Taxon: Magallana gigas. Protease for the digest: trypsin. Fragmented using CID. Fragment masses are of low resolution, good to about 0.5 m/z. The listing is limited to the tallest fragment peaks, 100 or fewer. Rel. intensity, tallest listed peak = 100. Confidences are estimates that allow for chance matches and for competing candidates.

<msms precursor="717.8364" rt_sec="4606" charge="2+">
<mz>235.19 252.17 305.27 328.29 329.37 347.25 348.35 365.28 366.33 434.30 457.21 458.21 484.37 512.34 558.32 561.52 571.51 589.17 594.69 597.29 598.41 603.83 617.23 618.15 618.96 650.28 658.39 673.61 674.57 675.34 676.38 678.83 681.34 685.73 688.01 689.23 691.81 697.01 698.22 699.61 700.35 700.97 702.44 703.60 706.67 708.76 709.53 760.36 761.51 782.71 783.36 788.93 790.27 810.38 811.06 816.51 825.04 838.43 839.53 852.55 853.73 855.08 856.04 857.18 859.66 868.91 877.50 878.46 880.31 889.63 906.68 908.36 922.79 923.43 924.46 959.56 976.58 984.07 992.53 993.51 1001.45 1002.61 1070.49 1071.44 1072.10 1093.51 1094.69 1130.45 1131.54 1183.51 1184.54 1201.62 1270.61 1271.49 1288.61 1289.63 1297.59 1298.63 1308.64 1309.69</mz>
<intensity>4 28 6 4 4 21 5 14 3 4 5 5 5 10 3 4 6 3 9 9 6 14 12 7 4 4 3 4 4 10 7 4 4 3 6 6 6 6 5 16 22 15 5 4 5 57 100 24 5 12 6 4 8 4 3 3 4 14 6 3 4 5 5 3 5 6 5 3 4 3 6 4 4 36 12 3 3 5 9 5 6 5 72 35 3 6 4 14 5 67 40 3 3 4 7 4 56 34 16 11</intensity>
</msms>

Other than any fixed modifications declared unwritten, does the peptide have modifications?
No.

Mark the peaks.
- 235.19: b2-NH3
- 252.17: b2
- 305.27: y3
- 347.25: b3-H2O
- 365.28: b3
- 366.33: b3 iso1
- 434.30: y4
- 484.37: a4
- 512.34: b4
- 597.29: y5
- 658.39: b5-NH3
- 675.34: b5
- 708.76: prec-H2O++
- 760.36: y6
- 761.51: y6 iso1
- 810.38: a6
- 838.43: b6
- 839.53: b6 iso1
- 923.43: y7
- 924.46: y7 iso1
- 1001.45: b7
- 1070.49: y8
- 1071.44: y8 iso1
- 1130.45: b8
- 1131.54: b8 iso1
- 1183.51: y9
- 1184.54: y9 iso1
- 1270.61: b10-H2O
- 1271.49: b10-NH3
- 1288.61: b10
- 1289.63: b10 iso1
- 1297.59: y10
- 1298.63: y10 iso1

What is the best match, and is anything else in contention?
HNIFYYYESAK - very high, 99%

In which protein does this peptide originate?
Src kinase-associated phosphoprotein 2-A (CGI_10017713, K1P942), residues 148 to 158; it is shared, with other genes numbering 6.

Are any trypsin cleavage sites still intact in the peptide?
No.